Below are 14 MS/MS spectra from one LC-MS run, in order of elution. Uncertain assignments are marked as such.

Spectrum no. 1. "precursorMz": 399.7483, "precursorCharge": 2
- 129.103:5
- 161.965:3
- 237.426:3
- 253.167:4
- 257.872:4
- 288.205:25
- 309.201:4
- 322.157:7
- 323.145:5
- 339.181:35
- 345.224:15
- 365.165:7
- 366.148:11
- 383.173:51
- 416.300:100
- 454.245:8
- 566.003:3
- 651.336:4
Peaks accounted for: no ion series assigned
Possible identities: no confident match

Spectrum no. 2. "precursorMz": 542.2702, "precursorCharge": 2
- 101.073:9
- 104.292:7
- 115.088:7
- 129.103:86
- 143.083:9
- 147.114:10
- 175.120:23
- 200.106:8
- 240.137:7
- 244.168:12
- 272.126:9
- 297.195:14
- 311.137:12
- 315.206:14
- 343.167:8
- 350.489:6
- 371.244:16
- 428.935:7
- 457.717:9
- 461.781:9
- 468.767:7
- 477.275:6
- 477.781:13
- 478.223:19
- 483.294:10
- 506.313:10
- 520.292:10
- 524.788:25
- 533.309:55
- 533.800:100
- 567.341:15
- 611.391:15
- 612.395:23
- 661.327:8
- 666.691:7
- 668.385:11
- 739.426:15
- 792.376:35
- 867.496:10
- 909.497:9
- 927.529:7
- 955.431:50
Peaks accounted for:
mz,ion
129.103,y1-H2O
147.114,y1
478.223,y7(2+)
661.327,y5
792.376,y6
955.431,y7
Possible identities:
1. KYMEDRNK 80%
2. something unlisted 20%

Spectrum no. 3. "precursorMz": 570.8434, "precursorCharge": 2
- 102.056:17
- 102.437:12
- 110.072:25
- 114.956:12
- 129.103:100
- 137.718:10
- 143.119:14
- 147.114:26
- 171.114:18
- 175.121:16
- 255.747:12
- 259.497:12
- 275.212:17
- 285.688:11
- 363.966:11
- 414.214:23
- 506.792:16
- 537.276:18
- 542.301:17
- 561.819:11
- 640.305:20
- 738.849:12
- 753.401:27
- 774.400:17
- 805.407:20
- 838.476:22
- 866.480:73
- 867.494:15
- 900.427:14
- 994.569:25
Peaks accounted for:
mz,ion
102.056,E immonium
129.103,y1-H2O
147.114,y1
275.212,y2
414.214,b4
640.305,b6
753.401,b7
866.480,b8
994.569,b9
Possible identities:
1. AARDPELLKK 90%

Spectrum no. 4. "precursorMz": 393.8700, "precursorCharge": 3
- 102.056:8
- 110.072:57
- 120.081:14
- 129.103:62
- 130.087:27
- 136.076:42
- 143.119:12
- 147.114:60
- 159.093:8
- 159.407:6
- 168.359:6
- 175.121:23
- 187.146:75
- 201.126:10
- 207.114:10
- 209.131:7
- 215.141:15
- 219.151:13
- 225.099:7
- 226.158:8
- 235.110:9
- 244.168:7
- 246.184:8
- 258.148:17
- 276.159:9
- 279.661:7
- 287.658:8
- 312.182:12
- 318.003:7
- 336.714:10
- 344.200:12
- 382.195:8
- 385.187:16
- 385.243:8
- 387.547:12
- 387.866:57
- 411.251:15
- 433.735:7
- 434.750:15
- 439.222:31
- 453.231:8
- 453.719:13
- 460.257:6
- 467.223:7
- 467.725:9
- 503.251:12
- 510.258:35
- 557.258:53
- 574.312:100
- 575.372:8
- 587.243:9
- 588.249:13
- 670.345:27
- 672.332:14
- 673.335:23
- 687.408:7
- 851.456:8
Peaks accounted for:
mz,ion
102.056,E immonium
129.103,y1-H2O
130.087,y1-NH3
136.076,Y immonium
147.114,y1
209.131,b2-NH3
226.158,b2
258.148,y2-H2O
276.159,y2
312.182,y5(2+)
387.866,parent-H2O(3+)
439.222,y3
510.258,y4
557.258,b5
670.345,b6
Possible identities:
1. KPESDIAYEK 98%

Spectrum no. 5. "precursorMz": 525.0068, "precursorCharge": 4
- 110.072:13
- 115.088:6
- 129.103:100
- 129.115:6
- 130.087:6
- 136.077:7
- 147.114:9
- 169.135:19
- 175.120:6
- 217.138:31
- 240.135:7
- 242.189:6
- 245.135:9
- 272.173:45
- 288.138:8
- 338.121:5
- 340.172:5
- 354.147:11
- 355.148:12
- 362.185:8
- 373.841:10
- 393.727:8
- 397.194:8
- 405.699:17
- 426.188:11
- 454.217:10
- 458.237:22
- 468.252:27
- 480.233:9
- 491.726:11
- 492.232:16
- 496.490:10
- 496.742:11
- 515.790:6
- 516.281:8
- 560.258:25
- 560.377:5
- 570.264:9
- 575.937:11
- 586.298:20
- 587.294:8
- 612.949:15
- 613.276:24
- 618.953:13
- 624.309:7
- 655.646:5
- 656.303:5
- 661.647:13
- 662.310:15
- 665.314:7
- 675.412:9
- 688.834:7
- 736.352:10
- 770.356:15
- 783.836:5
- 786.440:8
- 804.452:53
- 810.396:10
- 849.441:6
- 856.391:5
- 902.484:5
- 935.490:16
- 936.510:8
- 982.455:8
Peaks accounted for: no ion series assigned
Possible identities: no confident match

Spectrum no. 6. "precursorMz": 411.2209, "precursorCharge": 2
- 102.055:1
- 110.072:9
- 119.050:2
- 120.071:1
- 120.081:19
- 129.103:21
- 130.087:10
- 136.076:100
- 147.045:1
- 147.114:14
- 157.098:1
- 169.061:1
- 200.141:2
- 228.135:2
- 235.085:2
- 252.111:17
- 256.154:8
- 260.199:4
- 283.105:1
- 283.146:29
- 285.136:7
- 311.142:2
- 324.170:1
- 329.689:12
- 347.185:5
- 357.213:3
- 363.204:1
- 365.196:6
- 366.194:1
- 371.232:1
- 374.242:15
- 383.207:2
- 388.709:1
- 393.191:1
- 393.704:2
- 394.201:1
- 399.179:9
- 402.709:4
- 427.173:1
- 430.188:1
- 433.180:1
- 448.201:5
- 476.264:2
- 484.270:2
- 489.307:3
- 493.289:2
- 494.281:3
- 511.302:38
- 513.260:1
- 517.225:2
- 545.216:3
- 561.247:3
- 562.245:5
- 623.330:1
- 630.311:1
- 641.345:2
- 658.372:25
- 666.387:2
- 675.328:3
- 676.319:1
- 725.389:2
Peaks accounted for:
mz,ion
129.103,y1-H2O
130.087,y1-NH3
147.114,y1
260.199,y2
357.213,y3-NH3
374.242,y3
402.709,parent-NH3(2+)
430.188,b4-H2O
448.201,b4
545.216,b5-NH3
562.245,b5
675.328,b6
Possible identities:
1. RSGM[Oxidation]NLK 35%
2. something unlisted 65%

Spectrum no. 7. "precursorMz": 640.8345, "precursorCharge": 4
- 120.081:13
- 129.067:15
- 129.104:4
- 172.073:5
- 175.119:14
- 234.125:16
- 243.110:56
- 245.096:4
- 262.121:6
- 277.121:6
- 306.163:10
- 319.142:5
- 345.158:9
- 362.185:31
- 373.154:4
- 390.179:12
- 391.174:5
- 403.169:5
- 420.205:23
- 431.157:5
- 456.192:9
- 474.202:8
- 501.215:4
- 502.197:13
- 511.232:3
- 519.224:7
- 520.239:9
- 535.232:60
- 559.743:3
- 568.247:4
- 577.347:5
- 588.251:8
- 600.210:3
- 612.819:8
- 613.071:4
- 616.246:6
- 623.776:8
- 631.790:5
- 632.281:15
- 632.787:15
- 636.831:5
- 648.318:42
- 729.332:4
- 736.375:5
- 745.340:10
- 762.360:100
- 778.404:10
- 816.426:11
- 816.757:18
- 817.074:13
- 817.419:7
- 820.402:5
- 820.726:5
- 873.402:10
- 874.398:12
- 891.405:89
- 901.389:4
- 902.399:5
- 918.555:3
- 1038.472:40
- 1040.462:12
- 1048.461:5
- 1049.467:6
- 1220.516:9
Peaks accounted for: no ion series assigned
Possible identities: not identified
Some peaks fit a peptide that may have been co-isolated: AGNFENLDNMR (2+), giving b2 129.067, y1 175.119, b3 243.110, b4 390.179, y3 420.205, b5 519.224, y4 535.232, y5 648.318, y6 762.360, y8 1038.472

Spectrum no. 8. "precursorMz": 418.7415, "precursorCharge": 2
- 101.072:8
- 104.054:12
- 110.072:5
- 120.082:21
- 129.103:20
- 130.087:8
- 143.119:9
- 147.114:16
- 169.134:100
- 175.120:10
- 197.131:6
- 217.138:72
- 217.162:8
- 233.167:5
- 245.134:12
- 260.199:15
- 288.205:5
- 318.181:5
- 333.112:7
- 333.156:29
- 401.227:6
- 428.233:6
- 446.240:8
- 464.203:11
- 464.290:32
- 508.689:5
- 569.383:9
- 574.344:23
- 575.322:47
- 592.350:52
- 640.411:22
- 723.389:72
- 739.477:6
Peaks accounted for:
mz,ion
101.072,Q immonium
104.054,M immonium
120.082,F immonium
129.103,y1-H2O
130.087,y1-NH3
147.114,y1
217.138,a2
245.134,b2
260.199,y2
333.156,internal QGF
446.240,internal QGFI
464.203,internal MQGF
464.290,y4
575.322,y5-NH3
592.350,y5
723.389,y6
Possible identities:
1. LMQGFIK 90%

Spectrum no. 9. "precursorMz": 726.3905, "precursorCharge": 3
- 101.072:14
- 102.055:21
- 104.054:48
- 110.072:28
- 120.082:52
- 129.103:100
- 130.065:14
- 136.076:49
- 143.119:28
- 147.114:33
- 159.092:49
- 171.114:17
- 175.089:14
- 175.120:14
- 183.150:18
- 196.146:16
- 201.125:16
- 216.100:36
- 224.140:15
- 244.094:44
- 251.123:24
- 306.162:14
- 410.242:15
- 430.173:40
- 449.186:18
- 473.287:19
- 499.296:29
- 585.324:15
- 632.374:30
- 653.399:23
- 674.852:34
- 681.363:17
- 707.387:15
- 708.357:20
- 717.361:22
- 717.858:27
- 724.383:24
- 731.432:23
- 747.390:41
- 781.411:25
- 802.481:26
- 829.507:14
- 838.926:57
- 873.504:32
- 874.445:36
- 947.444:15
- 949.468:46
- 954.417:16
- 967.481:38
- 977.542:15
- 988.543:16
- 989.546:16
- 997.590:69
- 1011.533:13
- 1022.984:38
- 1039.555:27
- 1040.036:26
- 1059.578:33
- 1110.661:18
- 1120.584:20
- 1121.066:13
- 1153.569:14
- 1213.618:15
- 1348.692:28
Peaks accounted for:
mz,ion
101.072,Q immonium
110.072,H immonium
129.103,a2
175.120,y1
499.296,y10(2+)
674.852,b13(2+)
829.507,y8
954.417,b9
997.590,y10
1039.555,y20(2+)
1110.661,y11
1348.692,b13
Possible identities:
1. VGDDITTDHILPAGAQITALR 70%
2. something unlisted 30%

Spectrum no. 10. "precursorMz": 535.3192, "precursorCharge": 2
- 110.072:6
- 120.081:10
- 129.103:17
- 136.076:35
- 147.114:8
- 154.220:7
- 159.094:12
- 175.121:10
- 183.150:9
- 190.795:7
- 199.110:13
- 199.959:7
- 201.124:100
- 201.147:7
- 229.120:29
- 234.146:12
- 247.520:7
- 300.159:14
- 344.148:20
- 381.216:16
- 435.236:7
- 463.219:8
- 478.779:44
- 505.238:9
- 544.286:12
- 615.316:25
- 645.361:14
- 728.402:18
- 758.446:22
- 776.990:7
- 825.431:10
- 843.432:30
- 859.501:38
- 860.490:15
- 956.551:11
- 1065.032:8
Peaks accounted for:
mz,ion
175.121,y1
183.150,a2
478.779,y8(2+)
645.361,y5
758.446,y6
859.501,y7
956.551,y8
Possible identities:
1. LPTLDILER 95%
Likely co-fragmented peptide: DLDLAYFSK (2+), giving y1 147.114, b2 229.120, y2 234.146, b3 344.148, y3 381.216, y4 544.286, y5 615.316, y6 728.402, y7 843.432

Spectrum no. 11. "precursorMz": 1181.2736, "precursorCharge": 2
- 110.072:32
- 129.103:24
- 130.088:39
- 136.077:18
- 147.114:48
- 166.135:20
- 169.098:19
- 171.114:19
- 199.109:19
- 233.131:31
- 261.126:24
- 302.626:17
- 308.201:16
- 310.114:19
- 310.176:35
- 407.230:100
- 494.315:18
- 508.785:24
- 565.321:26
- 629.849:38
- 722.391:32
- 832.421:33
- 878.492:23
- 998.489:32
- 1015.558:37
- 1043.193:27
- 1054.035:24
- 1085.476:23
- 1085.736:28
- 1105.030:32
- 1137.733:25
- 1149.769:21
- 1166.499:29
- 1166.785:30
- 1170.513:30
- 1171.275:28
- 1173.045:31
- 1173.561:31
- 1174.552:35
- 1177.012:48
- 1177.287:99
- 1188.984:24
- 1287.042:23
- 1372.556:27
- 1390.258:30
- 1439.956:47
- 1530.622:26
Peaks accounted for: no ion series assigned
Possible identities: unassigned

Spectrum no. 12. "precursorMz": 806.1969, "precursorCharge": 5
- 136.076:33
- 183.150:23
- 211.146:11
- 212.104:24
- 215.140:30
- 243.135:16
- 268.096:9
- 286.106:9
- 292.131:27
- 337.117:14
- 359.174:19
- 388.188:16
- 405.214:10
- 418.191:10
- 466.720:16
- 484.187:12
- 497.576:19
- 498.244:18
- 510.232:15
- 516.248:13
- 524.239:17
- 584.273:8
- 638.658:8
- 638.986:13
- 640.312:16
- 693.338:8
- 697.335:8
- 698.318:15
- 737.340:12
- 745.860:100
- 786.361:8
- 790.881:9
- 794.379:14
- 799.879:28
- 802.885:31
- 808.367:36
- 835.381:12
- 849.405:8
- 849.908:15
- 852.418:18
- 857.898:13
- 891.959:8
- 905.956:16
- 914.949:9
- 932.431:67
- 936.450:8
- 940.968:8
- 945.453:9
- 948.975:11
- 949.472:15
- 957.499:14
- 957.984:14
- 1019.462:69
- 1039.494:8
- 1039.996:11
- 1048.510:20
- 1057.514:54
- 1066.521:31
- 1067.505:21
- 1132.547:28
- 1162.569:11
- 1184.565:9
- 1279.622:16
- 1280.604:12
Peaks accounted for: no ion series assigned
Possible identities: unassigned

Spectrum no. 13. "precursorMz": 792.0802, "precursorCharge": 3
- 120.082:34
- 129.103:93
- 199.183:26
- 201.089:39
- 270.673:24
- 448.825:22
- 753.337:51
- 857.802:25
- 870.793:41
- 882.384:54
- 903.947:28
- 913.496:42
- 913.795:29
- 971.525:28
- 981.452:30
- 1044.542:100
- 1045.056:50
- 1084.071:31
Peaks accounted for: no ion series assigned
Possible identities: unknown

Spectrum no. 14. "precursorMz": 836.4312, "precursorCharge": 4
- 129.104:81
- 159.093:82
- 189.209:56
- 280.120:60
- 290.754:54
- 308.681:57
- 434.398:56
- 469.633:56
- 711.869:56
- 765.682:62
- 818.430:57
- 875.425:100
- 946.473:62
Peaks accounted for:
mz,ion
129.104,y1-H2O
159.093,W immonium
875.425,y9
946.473,y10
Possible identities:
1. KTPDDVAALTWDSANLMLAALQAAGPMSGDLAK 60%
2. something unlisted 40%

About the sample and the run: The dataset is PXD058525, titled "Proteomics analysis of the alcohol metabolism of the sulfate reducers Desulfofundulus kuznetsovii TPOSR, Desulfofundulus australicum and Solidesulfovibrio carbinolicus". Recorded for this sample: material: cells; genotype: wild type; treatment: electron donor: methanol; dose: 20 mM; medium: sulfate basal medium with cobalt and vitamin B12; time: mid-exponential phase. Digestion of the proteins employed trypsin. Peptides were fragmented with HCD and the spectra were recorded on Orbitrap Exploris 480.